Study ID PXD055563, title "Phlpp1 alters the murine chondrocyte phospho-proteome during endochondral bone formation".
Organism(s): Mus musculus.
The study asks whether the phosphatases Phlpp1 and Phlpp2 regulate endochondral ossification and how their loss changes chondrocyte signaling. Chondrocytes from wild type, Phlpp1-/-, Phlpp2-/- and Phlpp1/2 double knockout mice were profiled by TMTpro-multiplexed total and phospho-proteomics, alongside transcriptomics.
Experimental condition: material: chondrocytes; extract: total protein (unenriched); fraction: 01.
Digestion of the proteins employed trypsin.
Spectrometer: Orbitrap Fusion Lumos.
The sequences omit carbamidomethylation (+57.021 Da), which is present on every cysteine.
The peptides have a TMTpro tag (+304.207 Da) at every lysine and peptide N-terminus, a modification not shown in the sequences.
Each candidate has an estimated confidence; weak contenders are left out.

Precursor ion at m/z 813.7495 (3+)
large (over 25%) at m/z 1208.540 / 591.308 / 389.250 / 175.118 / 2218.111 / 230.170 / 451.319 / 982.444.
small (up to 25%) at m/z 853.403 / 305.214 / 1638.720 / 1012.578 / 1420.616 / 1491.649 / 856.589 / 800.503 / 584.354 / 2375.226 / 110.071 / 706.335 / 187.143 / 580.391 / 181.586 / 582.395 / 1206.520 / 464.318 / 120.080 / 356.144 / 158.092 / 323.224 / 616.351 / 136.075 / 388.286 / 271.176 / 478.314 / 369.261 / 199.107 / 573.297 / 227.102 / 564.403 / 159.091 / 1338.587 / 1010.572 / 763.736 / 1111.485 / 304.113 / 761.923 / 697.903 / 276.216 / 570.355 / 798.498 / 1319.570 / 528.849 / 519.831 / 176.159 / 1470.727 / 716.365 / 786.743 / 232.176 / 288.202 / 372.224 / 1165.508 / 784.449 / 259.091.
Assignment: KFAM(+15.99)EPEEFDSDTLR (99%)
Modifications: oxidation on M4
Molecular formula: C95[13C]14H169N21[15N]4O35S
Precursor mass error: -0.7 ppm
Share of listed intensity explained: 60%
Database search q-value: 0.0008
Source protein: Protein disulfide-isomerase A4 (Pdia4, P08003)
Protein's organism: Mus musculus
Observed mass: 2438.227 Da
Fragment annotation:
* 120.080 = imm(F)
* 158.092 = y_1-NH3
* 175.118 = y_1
* 199.107 = int. EP-CO
* 227.102 = int. EP
* 259.091 = int. EE
* 271.176 = y_2-NH3
* 288.202 = y_2
* 304.113 = int. SDT
* 305.214 = intact tag
* 356.144 = int. EPE
* 369.261 = b_1++
* 372.224 = y_3-NH3
* 389.250 = y_3
* 478.314 = b_3++
* 573.297 = y_5-H2O
* 591.308 = y_5
* 616.351 = b_5++
* 706.335 = y_6
* 853.403 = y_7
* 856.589 = a_2
* 982.444 = y_8
* 1111.485 = y_9
* 1208.540 = y_10
* 1319.570 = y_11-H2O
* 1420.616 = y_12-CH4SO
* 1491.649 = y_13-CH4SO
* 1638.720 = y_14-CH4SO